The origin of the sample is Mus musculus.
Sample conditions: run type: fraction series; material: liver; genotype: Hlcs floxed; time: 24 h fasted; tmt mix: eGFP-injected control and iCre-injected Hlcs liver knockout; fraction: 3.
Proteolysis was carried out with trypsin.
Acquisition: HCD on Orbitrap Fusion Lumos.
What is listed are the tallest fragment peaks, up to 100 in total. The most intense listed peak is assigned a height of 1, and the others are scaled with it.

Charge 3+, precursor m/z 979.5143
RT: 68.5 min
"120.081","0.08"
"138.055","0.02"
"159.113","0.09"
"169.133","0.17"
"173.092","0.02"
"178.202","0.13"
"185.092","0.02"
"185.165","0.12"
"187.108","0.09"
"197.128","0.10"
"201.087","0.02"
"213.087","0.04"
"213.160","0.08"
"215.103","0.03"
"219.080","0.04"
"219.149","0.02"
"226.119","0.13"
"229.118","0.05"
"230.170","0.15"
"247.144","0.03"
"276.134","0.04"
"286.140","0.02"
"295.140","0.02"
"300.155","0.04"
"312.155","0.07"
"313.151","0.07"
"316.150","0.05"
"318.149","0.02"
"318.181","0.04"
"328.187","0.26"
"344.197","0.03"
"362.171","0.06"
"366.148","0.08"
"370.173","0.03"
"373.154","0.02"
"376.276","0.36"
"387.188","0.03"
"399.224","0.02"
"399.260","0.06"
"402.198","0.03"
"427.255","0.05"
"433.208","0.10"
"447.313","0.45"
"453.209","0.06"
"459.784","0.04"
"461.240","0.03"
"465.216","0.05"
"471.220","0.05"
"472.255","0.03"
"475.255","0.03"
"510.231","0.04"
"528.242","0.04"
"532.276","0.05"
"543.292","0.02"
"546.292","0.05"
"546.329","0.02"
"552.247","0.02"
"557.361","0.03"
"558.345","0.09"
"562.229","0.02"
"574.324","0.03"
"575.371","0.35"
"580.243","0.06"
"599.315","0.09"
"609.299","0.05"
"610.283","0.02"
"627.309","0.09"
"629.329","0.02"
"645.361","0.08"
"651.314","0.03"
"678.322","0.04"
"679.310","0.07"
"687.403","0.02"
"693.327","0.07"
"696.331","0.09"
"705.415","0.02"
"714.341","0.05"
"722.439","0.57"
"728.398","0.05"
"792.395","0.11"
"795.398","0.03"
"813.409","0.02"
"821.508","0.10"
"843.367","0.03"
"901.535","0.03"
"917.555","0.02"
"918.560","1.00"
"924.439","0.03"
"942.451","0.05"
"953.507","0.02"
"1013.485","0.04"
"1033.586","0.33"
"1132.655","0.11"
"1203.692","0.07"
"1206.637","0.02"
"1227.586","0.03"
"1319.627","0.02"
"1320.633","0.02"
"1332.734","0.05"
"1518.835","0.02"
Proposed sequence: VIDVFAM(+15.99)PQSGTGVSVEAVDPVFQAK(+229.16) (confidence 0.99)
Modified residues: oxidation on M7 and a TMT 6/10/11-plex tag on K26
Molecular formula: C129[13C]4H211N30[15N]O41S
Mass error: +0.2 ppm
Backbone bonds with an ion: 18 of 25
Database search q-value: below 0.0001
Organism: Mus musculus
Observed mass: 2935.521 Da
Order not fixed by the main ion series: V1-I2, P8-G13, S15-V16
Labelled peaks: imm(F) at 120.081, internal VS-CO at 159.113, internal PV-CO at 169.133, internal EA-CO at 173.092, internal DP-CO at 185.092, a_2 at 185.165, internal VS at 187.108, internal PV at 197.128, internal EA at 201.087, internal DP at 213.087, b_2 at 213.160, internal DV at 215.103, internal AM(+15.99) at 219.080, internal VF-CO at 219.149, internal PQ at 226.119, internal ID at 229.118, cleaved tag at 230.170, internal VF at 247.144, internal FQ at 276.134, internal AVD at 286.140, internal PQS-H2O at 295.140, internal VEA at 300.155, internal VDP at 312.155, internal PQS at 313.151, internal SVE at 316.150, internal VFA at 318.181, b_3 at 328.187, internal PVF at 344.197, internal DVF at 362.171, internal FAM(+15.99) at 366.148, internal PQSG at 370.173, internal M(+15.99)PQ at 373.154, y_1 at 376.276, internal SVEA at 387.188, internal VEAV at 399.224, a_4 at 399.260, b_4 at 427.255, internal DVFA at 433.208, y_2 at 447.313, y_6++ at 459.784, internal VFAM(+15.99) at 465.216, internal PQSGT at 471.220, internal PVFQ at 472.255, internal IDVF at 475.255, internal PQSGTG at 528.242, internal PVFQA at 543.292, a_5 at 546.329, y_3-H2O at 557.361, y_3-NH3 at 558.345, b_5 at 574.324, y_3 at 575.371, b_6 at 645.361, y_4-NH3 at 705.415, y_4 at 722.439, b_7-CH4SO at 728.398, b_7 at 792.395, y_5 at 821.508, y_6-NH3 at 901.535, y_6 at 918.560, b_9-CH4SO at 953.507, y_7 at 1033.586, y_8 at 1132.655, y_9 at 1203.692, b_13 at 1319.627, b_13 isotope at 1320.633, y_10 at 1332.734, y_12 at 1518.835